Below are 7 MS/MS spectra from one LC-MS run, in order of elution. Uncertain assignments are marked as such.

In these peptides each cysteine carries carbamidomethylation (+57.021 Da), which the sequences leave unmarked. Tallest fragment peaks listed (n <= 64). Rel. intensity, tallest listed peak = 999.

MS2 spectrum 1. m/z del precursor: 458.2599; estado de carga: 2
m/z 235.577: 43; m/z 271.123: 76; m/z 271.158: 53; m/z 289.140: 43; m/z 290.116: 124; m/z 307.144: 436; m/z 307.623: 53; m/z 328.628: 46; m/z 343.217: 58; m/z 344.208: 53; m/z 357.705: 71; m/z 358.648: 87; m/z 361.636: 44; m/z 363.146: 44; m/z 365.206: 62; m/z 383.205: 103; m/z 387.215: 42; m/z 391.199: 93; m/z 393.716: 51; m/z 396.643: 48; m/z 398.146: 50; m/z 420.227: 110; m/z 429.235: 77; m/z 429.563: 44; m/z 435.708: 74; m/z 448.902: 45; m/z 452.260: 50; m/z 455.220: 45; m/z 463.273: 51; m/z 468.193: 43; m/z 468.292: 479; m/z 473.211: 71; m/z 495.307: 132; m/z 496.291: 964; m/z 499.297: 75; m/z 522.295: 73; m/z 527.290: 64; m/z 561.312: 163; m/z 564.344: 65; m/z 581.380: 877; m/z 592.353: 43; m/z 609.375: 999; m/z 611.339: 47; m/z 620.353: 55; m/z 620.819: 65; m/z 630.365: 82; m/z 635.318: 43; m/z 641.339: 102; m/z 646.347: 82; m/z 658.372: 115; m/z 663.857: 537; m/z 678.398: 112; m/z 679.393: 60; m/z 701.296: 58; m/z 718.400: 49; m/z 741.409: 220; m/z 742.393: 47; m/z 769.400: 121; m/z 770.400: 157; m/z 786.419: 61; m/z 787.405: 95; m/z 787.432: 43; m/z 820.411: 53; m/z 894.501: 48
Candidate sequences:
  REPIICK (0.75)
Annotated peaks: 290.116 [y2-NH3], 307.144 [y2], 383.205 [b3], 420.227 [y3], 468.292 [a4], 496.291 [b4], 581.380 [a5], 592.353 [b5-NH3], 609.375 [b5], 630.365 [y5], 741.409 [y6-H2O], 742.393 [y6-NH3], 769.400 [b6]

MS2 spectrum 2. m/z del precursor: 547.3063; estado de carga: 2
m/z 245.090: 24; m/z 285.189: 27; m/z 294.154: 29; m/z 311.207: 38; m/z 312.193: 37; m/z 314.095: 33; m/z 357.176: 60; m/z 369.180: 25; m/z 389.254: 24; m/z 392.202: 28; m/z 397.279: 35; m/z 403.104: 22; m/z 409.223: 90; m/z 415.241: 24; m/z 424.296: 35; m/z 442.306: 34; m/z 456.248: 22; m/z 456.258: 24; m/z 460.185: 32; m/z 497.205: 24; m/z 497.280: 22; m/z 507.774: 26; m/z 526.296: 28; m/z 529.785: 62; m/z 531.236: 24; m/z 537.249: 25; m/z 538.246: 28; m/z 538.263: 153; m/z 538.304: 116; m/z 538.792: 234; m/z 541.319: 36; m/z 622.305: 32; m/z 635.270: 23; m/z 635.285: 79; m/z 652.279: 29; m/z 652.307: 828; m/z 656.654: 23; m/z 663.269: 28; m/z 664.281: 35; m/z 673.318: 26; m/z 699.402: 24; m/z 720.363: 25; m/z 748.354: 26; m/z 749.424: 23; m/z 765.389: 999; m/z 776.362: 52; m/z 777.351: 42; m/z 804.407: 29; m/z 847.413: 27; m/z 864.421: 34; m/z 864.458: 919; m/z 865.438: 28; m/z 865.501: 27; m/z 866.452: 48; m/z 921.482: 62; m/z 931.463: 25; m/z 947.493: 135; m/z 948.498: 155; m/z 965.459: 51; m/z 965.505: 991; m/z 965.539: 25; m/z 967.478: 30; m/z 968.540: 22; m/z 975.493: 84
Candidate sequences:
  KTVLNESFR (0.98)
Mods: none
Explained intensity: 77%
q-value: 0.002
Order taken from the database: S7-R9
Annotated peaks: 311.207 [b3-H2O], 312.193 [b3-NH3], 357.176 [int. LNE], 409.223 [y3], 424.296 [b4-H2O], 442.306 [b4], 456.248 [int. VLNE], 538.263 [y4], 538.304 [parent-H2O²⁺], 538.792 [parent-NH3²⁺], 635.285 [y5-NH3], 652.307 [y5], 765.389 [y6], 864.458 [y7], 947.493 [y8-H2O], 948.498 [y8-H2O 13C], 965.505 [y8]

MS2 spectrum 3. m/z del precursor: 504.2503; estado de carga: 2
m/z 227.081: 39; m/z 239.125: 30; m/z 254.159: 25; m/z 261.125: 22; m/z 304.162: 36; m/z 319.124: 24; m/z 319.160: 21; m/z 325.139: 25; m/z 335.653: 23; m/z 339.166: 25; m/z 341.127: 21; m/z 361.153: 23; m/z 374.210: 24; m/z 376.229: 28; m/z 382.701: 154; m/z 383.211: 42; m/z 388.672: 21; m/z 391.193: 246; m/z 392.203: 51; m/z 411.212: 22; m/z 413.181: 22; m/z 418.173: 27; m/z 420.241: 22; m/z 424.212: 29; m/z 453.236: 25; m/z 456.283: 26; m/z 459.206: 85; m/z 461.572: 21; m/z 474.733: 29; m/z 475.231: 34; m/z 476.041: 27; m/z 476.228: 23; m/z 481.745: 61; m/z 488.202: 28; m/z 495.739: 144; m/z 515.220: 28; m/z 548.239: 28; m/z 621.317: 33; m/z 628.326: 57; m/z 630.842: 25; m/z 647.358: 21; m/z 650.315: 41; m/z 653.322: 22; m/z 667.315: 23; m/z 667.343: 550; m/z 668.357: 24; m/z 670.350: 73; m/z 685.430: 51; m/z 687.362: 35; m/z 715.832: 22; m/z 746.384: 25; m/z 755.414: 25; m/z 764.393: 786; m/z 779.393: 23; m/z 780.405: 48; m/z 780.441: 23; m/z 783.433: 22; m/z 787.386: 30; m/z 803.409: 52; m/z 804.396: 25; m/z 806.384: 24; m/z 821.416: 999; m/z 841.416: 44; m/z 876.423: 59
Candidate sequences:
  WGPYLSER (0.85)
Mods: none
Explained intensity: 66%
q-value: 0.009
Order taken from the database: Y4-L5, E7-R8
Annotated peaks: 261.125 [int. PY], 304.162 [y2], 374.210 [int. PYL], 382.701 [y6²⁺], 391.193 [y3], 411.212 [y7²⁺], 495.739 [parent-NH3²⁺], 650.315 [y5-NH3], 667.343 [y5], 746.384 [y6-H2O], 764.393 [y6], 803.409 [y7-H2O], 804.396 [y7-NH3], 821.416 [y7]

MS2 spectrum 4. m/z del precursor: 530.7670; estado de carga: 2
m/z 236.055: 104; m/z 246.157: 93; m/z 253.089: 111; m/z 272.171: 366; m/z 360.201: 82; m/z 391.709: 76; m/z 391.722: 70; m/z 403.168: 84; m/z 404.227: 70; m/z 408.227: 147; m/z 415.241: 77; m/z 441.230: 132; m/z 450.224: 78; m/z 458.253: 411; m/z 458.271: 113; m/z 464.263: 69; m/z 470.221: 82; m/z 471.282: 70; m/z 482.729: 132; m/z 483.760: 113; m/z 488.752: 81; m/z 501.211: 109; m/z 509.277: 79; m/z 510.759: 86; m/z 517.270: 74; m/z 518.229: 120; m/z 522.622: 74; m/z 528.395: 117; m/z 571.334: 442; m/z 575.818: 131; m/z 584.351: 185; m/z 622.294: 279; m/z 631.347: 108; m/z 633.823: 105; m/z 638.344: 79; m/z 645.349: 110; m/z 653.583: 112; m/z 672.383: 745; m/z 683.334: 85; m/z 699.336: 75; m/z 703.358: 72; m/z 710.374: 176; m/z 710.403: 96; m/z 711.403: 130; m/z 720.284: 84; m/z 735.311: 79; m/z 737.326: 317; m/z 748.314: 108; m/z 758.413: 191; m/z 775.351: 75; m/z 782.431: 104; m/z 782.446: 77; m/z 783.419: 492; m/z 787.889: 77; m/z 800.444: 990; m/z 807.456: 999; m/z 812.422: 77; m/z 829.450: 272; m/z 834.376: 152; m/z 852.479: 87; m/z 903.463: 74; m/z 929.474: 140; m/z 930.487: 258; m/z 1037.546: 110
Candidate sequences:
  CDLTIPWR (0.60)
Annotated peaks: 441.230 [y3-NH3], 458.253 [y3], 571.334 [y4], 672.383 [y5]

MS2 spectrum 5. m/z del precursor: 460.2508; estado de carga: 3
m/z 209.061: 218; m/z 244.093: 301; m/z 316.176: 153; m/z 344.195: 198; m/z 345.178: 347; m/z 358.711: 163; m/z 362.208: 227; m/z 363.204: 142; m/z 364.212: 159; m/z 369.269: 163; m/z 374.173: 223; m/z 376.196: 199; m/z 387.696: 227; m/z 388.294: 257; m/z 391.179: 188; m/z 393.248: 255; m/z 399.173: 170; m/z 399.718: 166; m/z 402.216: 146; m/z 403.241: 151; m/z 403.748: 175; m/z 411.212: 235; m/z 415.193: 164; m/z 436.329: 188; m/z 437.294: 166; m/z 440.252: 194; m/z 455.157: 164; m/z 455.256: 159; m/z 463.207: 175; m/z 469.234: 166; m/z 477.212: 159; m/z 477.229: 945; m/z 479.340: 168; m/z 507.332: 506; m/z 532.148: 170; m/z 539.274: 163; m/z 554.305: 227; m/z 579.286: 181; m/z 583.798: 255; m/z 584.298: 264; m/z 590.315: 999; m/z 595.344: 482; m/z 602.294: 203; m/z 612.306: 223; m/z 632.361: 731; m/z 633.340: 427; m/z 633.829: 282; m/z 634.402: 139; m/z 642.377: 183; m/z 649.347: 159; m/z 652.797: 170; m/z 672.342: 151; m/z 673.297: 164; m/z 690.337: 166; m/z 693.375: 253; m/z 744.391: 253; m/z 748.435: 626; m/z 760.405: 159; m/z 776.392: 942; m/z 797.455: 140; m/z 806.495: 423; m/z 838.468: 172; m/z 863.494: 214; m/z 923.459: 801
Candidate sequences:
  LVDKFWLDQSK (0.99)
Mods: none
Explained intensity: 31%
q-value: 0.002
Order taken from the database: D3-K4, Q9-K11
Annotated peaks: 344.195 [y3-H2O], 345.178 [y3-NH3], 362.208 [y3], 477.229 [y4], 583.798 [y9²⁺], 584.298 [y9²⁺ 13C], 590.315 [y5], 633.340 [y10²⁺], 776.392 [y6], 923.459 [y7]

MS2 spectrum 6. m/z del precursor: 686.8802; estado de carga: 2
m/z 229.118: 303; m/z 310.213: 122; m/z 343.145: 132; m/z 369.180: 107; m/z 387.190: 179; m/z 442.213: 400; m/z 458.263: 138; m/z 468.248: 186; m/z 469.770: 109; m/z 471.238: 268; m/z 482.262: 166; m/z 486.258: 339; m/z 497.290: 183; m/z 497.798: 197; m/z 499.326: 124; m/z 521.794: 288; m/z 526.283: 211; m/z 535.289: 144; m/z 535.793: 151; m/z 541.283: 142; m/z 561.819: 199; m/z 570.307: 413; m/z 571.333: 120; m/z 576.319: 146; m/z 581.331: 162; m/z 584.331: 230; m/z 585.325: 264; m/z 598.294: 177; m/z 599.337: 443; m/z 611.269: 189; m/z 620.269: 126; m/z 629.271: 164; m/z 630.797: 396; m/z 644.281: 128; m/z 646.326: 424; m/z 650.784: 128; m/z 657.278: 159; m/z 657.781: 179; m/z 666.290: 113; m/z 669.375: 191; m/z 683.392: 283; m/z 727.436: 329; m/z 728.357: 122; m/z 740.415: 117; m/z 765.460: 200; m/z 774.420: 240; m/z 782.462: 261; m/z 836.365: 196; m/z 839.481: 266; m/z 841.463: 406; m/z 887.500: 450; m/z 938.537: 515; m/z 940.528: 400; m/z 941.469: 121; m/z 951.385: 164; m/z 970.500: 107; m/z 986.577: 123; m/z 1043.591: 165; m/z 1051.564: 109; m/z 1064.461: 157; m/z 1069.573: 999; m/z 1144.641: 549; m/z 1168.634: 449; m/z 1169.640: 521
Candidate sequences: none found

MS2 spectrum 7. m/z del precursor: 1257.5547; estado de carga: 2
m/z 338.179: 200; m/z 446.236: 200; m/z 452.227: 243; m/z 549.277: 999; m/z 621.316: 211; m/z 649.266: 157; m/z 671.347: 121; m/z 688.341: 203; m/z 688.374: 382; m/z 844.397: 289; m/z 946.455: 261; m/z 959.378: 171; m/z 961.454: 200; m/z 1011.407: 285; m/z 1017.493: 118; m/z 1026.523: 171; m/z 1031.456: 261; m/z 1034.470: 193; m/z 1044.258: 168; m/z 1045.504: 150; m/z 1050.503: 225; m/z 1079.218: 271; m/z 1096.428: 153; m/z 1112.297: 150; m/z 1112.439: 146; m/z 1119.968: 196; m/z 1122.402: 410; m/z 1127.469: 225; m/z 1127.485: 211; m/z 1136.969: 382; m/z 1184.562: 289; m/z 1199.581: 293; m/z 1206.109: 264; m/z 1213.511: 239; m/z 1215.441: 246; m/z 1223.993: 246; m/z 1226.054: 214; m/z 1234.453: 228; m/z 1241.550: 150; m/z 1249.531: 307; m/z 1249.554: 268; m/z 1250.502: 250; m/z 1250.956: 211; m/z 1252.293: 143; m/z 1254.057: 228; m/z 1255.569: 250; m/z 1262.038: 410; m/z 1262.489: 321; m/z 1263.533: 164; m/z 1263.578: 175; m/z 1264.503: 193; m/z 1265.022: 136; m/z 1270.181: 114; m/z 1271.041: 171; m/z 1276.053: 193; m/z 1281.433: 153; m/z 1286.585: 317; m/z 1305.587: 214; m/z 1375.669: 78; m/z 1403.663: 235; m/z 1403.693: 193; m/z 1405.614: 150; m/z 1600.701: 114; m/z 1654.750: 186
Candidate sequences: unidentified

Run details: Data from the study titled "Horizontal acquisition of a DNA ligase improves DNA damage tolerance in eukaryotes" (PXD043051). Source species: Adineta vaga. The sample was digested using trypsin. The instrument was timsTOF Pro.